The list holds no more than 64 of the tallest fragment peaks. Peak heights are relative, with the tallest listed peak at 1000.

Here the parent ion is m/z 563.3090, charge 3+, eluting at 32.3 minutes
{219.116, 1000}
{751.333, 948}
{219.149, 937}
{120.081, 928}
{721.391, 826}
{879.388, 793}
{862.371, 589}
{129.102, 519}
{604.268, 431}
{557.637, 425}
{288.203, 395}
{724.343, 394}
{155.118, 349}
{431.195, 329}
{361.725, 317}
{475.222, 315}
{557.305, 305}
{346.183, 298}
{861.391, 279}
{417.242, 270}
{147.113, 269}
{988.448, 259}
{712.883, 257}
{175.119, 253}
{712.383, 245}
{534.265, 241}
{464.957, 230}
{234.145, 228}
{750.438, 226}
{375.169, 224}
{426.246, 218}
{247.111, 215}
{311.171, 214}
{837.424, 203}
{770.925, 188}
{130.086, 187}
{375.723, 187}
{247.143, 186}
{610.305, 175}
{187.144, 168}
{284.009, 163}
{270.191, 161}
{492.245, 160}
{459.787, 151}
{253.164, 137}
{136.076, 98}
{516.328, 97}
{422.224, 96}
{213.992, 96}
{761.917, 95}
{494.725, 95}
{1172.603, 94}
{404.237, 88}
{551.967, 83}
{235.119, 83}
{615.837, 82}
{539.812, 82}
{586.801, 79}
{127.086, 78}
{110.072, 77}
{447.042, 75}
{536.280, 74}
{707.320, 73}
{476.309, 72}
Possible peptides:
1. FVLRPHTLNSTSTSK (99%)
PTMs: none
Calculated monoisotopic mass: 1686.9053 Da
Precursor error: -0.1 ppm
Matched intensity: 47%
Bonds covered: 10 of 14
Protein match: Histone-lysine N-methyltransferase 2C (KMT2C, Q8NEZ4)
Order not fixed by the main ion series: L3-R4, P5-H6, S10-T11, S12-T13
Labelled peaks:
{219.116, 1000} (?)
{751.333, 948} (?)
{219.149, 937} (a(2))
{120.081, 928} (imm F)
{721.391, 826} (y(13)^2+)
{879.388, 793} (?)
{862.371, 589} (?)
{129.102, 519} (y(1)-H2O)
{604.268, 431} (?)
{557.637, 425} (precursor-NH3^3+)
{288.203, 395} (?)
{724.343, 394} (y(7))
{155.118, 349} (?)
{431.195, 329} (?)
{361.725, 317} (?)
{475.222, 315} (?)
{557.305, 305} (precursor-H2O^3+)
{346.183, 298} (?)
{861.391, 279} (?)
{417.242, 270} (b(7)-H2O^2+)
{147.113, 269} (y(1))
{988.448, 259} (?)
{712.883, 257} (y(13)-NH3^2+)
{175.119, 253} (?)
{712.383, 245} (y(13)-H2O^2+)
{534.265, 241} (?)
{464.957, 230} (?)
{234.145, 228} (y(2))
{750.438, 226} (b(6))
{375.169, 224} (?)
{426.246, 218} (b(7)^2+)
{247.111, 215} (?)
{311.171, 214} (?)
{837.424, 203} (y(8))
{770.925, 188} (y(14)^2+)
{130.086, 187} (y(1)-NH3)
{375.723, 187} (b(6)^2+)
{247.143, 186} (b(2))
{610.305, 175} (y(6))
{187.144, 168} (?)
{284.009, 163} (?)
{270.191, 161} (int LR)
{492.245, 160} (?)
{459.787, 151} (?)
{253.164, 137} (?)
{136.076, 98} (?)
{516.328, 97} (b(4))
{422.224, 96} (y(4))
{213.992, 96} (?)
{761.917, 95} (y(14)-H2O^2+)
{494.725, 95} (?)
{1172.603, 94} (y(11))
{404.237, 88} (?)
{551.967, 83} (?)
{235.119, 83} (int PH)
{615.837, 82} (?)
{539.812, 82} (b(9)^2+)
{586.801, 79} (y(11)^2+)
{127.086, 78} (?)
{110.072, 77} (imm H)
{447.042, 75} (?)
{536.280, 74} (?)
{707.320, 73} (y(7)-NH3)
{476.309, 72} (?)

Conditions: Organism(s): Homo sapiens. Protease used: trypsin. Peptide fragmentation: HCD.